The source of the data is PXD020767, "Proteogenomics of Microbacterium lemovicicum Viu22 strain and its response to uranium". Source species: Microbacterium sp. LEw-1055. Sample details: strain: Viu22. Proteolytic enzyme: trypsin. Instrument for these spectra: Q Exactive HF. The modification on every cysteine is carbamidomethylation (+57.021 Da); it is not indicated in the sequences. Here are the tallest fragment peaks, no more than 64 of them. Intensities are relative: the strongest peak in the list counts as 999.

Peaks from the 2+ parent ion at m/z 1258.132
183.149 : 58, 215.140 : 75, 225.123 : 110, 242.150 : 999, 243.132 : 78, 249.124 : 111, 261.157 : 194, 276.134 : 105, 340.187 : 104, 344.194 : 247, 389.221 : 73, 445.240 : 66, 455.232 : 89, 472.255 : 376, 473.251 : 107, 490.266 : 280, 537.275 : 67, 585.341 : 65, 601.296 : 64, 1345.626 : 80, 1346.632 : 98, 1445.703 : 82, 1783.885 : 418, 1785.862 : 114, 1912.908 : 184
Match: IQFTIEPLEVTADKTYEFENK
Confidence in the match: 0.90
Modified residues: none
Calculated mass: 2514.2530 Da
Explained intensity: 79%
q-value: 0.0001
Precursor neutral mass: 2514.249 Da
Fragment ions: 215.140 is internal TI; 225.123 is b2-NH3; 242.150 is b2; 249.124 is internal FT; 261.157 is y2; 276.134 is internal QF; 340.187 is internal IEP; 389.221 is b3; 472.255 is b4-H2O; 490.266 is b4; 537.275 is y4; 585.341 is b5-H2O; 1345.626 is y11; 1346.632 is y11 iso1; 1783.885 is y15; 1912.908 is y16